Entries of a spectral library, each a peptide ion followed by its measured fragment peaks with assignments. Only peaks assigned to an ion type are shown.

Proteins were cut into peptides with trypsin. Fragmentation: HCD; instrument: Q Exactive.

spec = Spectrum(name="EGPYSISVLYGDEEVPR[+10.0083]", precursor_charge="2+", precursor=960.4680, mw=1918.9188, peaks=[(136.076, 16, "imm Y"), (155.081, 8, "internal GP"), (187.108, 4, "internal SV"), (233.129, 39, "internal PY-CO"), (261.124, 8, "internal PY"), (266.113, 34, "b3-H2O"), (282.181, 47, "y2"), (284.125, 6, "b3"), (318.147, 6, "internal GPY"), (330.145, 9, "internal PYS-H2O"), (348.155, 6, "internal PYS"), (381.248, 6, "y3"), (429.177, 6, "b4-H2O"), (516.209, 14, "b5-H2O"), (534.218, 5, "b5"), (629.292, 5, "b6-H2O"), (639.337, 30, "y5"), (811.383, 47, "y7"), (928.468, 6, "b9-H2O"), (974.445, 56, "y8"), (1087.532, 73, "y9"), (1186.588, 22, "y10"), (1273.627, 100, "y11"), (1386.698, 14, "y12"), (1387.699, 23, "y12 isotope")])
P(correct): 99%